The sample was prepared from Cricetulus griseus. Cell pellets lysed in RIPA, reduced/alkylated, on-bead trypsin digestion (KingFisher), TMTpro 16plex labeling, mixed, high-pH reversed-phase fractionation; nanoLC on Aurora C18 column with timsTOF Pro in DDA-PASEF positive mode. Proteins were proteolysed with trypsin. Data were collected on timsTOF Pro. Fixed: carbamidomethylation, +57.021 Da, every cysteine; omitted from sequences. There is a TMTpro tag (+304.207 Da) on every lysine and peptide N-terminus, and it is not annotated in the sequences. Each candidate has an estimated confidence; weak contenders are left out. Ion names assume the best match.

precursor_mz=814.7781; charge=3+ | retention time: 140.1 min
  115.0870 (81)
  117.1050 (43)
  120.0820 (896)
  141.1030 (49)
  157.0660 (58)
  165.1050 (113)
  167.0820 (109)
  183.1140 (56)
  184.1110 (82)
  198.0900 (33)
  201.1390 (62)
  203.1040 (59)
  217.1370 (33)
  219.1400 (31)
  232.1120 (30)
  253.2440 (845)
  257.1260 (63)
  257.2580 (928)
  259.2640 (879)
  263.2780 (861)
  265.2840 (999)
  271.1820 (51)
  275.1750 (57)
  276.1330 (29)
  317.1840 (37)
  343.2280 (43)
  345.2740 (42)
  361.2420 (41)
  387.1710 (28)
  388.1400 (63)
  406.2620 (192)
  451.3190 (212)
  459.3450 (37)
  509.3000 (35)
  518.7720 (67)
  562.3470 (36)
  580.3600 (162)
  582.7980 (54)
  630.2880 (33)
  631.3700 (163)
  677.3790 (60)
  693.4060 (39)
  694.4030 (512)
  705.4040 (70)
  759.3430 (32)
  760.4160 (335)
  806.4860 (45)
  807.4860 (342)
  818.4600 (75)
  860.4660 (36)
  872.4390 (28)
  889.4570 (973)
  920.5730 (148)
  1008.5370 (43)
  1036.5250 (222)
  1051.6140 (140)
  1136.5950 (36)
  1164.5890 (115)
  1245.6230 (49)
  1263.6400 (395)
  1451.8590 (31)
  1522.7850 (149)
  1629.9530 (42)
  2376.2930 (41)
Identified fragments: 889.4570: b5, 120.0820: immonium F, 694.4030: y3, 1263.6400: b8, 807.4860: y4, 760.4160: b4, 1036.5250: b6, 451.3190: y1, 406.2620: b1, 631.3700: b3, 580.3600: y2, 920.5730: y5, 1051.6140: y6, 1164.5890: b7, 677.3790: y3-NH3, 1008.5370: a6, 562.3470: y2-H2O, 1136.5950: a7, 276.1330: int. FQ, 872.4390: b5-NH3
Peptide matches:
  TPQEEFQVQMLLNEK: confident
Modified residues: only the fixed ones; Chemical formula: C96[13C]14H178N22[15N]4O33S; Monoisotopic mass: 2441.3121 Da; Precursor mass error: +0.1 ppm; Share of listed intensity explained: 43%; Cleavages seen: 13 of 14; Residues the ladder does not order: P2-Q3